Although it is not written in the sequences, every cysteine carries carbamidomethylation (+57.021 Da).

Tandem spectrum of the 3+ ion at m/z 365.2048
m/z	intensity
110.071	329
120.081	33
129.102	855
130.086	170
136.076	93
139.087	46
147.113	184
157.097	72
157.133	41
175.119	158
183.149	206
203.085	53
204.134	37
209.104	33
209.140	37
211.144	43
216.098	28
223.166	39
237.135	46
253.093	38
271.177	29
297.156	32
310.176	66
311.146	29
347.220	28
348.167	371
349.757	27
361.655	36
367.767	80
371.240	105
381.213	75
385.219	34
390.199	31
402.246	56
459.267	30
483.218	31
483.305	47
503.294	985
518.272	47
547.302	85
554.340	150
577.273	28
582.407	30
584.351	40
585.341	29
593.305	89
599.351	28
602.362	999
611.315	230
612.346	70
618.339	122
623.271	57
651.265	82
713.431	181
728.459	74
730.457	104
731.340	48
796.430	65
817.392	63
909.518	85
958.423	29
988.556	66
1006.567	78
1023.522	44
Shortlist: {"SPIGKPETHK": "confident"}
Molecular formula: C48H80N14O15
Error: -0.2 ppm
Intensity explained: 31%
Bonds covered: 6 of 9
Observed mass: 1092.593 Da
Order not fixed by the main ion series: G4-K5, P6-E7, T8-H9
Labelled peaks: 147.113 (y1), 385.219 (y3), 611.315 (y5), 796.430 (y7), 909.518 (y8), 1006.567 (y9), 129.102 (y1-H2O), 130.086 (y1-NH3), 593.305 (y5-H2O), 297.156 (y5-H2O++), 988.556 (y9-H2O), 157.097 (a2), 547.302 (parent++), 110.071 (immonium H)

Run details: The protease used was trypsin. What were the spectra measured on? Orbitrap Exploris 480.